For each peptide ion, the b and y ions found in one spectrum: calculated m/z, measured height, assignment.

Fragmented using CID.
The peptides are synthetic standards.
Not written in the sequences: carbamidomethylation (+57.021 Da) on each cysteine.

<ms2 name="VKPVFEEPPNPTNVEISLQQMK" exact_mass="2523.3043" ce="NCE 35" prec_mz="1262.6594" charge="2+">
<Mz>1991.048 1953.959 1877.964 1824.916 1790.932 1695.873 1677.848 1598.821 1548.806 1501.768 1449.737 1387.725 1335.694 1290.672 1234.647 1189.625 1189.607 1137.594 1100.551 1075.582 1060.057 1051.017 1023.551 996.028 977.483 976.513 939.486 926.498 912.962 895.970 848.440 847.471 829.445 799.914 774.906 751.388 734.387 725.372 700.403 694.366 668.351 647.354 617.827 571.360 534.270 424.292 406.212</Mz>
<i>2 4 1 9 8 100 8 10 5 4 2 23 1 2 1 6 6 9 1 4 1 2 1 1 3 8 1 2 1 1 20 5 18 1 1 1 9 1 2 1 1 2 1 1 2 1 2</i>
<annotation>"b18" "y17" "b17" "y16" "b16" "y15" "b15" "y14" "b14" "y13" "b13" "y12" "b12" "y11" "b11" "y10" "b21^2" "b10" "y19^2" "y9" "b19^2" "y18^2" "b9" "b18^2" "y17^2" "y8" "b17^2" "b8" "y16^2" "b16^2" "y15^2" "y7" "b7" "y14^2" "b14^2" "y13^2" "y6" "b13^2" "b6" "y12^2" "b12^2" "y5" "b11^2" "b5" "y4" "b4" "y3"</annotation>
</ms2>

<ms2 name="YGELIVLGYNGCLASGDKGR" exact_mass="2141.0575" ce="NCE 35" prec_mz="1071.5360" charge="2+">
<Mz>1967.953 1921.980 1910.932 1782.837 1679.853 1667.810 1610.788 1566.769 1523.756 1467.701 1452.719 1354.617 1339.635 1297.595 1179.604 1134.532 1122.583 1020.489 1008.540 990.004 984.480 963.468 961.494 896.972 845.477 840.430 803.437 788.455 783.888 734.354 690.353 675.371 649.301 619.316 576.303 567.770 532.284 510.748 475.262 463.219 360.235 350.135</Mz>
<i>9 1 1 13 5 3 2 32 3 51 5 100 3 24 4 31 7 75 24 12 11 11 13 12 20 13 10 16 12 9 18 16 5 18 12 4 9 3 5 13 12 13</i>
<annotation>"b19" "y18" "b18" "b17" "y16" "b16" "b15" "y15" "b14" "y14" "b13" "y13" "b12" "y12" "b11" "y11" "b10" "y10" "b9" "y19^2" "b19^2" "y9" "y18^2" "y17^2" "b8" "y16^2" "y8" "b7" "y15^2" "y14^2" "y7" "b6" "y12^2" "y6" "b5" "y11^2" "y5" "y10^2" "y4" "b4" "y3" "b3"</annotation>
</ms2>

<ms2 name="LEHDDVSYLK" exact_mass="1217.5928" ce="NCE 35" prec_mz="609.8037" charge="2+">
<Mz>1105.516 1072.495 976.473 959.411 839.415 796.347 724.388 709.315 610.247 609.361 553.262 536.751 510.292 495.220 488.740 480.209 423.260 420.211 398.677 380.193 355.161 305.627 305.184 260.197 243.134</Mz>
<i>1 5 10 3 14 1 5 2 1 1 4 1 4 2 100 2 2 1 1 4 1 1 1 2 2</i>
<annotation>"y9" "b9" "y8" "b8" "y7" "b7" "y6" "b6" "b5" "y5" "y9^2" "b9^2" "y4" "b4" "y8^2" "b8^2" "y3" "y7^2" "b7^2" "b3" "b6^2" "b5^2" "y5^2" "y2" "b2"</annotation>
</ms2>